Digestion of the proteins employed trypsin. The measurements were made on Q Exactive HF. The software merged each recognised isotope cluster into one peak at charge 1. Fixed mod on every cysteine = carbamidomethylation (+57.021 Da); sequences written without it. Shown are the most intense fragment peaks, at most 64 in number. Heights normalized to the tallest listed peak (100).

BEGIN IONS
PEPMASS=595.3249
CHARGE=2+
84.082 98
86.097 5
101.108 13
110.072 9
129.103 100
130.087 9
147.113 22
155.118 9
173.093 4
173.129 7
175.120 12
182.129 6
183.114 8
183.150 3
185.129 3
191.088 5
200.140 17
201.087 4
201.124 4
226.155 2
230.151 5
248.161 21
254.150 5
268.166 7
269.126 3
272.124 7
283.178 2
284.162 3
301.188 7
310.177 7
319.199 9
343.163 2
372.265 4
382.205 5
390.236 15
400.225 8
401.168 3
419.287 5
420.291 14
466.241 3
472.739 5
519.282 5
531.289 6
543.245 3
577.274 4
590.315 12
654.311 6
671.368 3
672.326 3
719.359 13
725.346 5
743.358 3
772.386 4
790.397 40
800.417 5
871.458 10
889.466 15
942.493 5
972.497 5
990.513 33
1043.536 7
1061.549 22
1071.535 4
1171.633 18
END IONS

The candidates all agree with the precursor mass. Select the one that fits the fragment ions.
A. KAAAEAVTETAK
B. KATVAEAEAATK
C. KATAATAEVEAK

Choice B, KATVAEAEAATK.

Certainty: very strong, 99%
Identified fragments: [(147.113, "y1"), (248.161, "y2"), (319.199, "y3"), (390.236, "y4"), (519.282, "y5"), (590.315, "y6"), (719.359, "y7"), (790.397, "y8"), (889.466, "y9"), (990.513, "y10"), (1061.549, "y11"), (200.140, "b2"), (301.188, "b3"), (671.368, "b7"), (800.417, "b8"), (871.458, "b9"), (942.493, "b10"), (1043.536, "b11"), (129.103, "y1-H2O"), (130.087, "y1-NH3"), (230.151, "y2-H2O"), (772.386, "y8-H2O"), (972.497, "y10-H2O"), (182.129, "b2-H2O"), (183.114, "b2-NH3"), (283.178, "b3-H2O"), (284.162, "b3-NH3"), (101.108, "a1"), (173.093, "internal AT"), (173.129, "internal TV-CO"), (201.087, "internal AE"), (201.124, "internal TV"), (272.124, "internal AEA"), (343.163, "internal AEAA"), (401.168, "internal AEAE"), (84.082, "immonium K-NH3")]